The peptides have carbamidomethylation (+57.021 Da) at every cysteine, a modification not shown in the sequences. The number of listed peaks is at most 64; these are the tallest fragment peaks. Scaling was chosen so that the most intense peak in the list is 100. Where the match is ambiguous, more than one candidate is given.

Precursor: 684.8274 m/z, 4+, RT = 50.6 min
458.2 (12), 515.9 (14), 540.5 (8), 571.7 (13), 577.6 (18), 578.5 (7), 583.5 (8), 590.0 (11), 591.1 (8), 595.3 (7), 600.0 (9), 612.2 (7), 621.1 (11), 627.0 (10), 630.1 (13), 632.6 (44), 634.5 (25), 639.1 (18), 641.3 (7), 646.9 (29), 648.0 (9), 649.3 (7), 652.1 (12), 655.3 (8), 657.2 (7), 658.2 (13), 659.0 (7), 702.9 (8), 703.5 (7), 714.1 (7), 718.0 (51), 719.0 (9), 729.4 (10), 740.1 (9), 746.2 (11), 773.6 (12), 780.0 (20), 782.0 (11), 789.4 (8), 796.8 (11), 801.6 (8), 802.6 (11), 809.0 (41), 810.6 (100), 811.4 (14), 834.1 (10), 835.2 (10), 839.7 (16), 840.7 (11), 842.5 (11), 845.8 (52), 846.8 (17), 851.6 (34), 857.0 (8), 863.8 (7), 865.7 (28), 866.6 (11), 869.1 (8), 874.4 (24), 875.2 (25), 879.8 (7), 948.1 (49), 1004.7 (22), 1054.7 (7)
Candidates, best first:
1) IAQSTEVLFQGQAALDCDHGHPEGR: 99%
Molecular formula: C115H178N36O40S
Calculated monoisotopic mass: 2735.2722 Da
Precursor mass error: +3.0 ppm
Intensity explained: 47%
Backbone bonds with an ion: 14 of 24
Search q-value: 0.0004
Source protein: Plexin-C1 (Plxnc1, Q9QZC2)
Organism: Mus musculus
Neutral mass: 2735.280 Da
Peaks accounted for: {"458.2": "y4+", "595.3": "y5+", "652.1": "y6+", "789.4": "y7+", "646.9": "y11++", "718.0": "y13++", "782.0": "y14++", "810.6": "y15++", "540.5": "y15+++", "874.4": "y16++", "948.1": "y17++", "632.6": "y17+++", "1004.7": "y18++", "809.0": "y22+++", "851.6": "y23+++", "630.1": "b6+", "729.4": "b7+", "842.5": "b8+", "612.2": "b6-H2O+"}

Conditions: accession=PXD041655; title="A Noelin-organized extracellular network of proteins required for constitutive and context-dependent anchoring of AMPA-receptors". Species listed for the study: Mus musculus and Rattus norvegicus. The study asks how secreted Noelin (olfactomedin) proteins organize an extracellular network that anchors AMPA-type glutamate receptors. Solubilized brain membrane fractions from wild-type and Noelin knockout mice were affinity-purified with antibodies against Noelin-1, a His tag or the AMPA receptor subunits GluA1-4, and the co-purified proteins were identified by mass spectrometry. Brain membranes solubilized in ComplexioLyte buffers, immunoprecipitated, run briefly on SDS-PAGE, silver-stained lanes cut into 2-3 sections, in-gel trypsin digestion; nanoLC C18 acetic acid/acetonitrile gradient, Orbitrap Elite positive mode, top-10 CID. Experimental condition: method: Orbitrap Elite, nanoLC-MS/MS, CID top-10, positive; genotype: Noelin-1 knockout; treatment: affinity purification with anti-Noelin-1 antibody (commercial). The proteins underwent trypsin digestion. The peptide ions were fragmented by CID. MS2 resolution: low (0.5 m/z tolerance).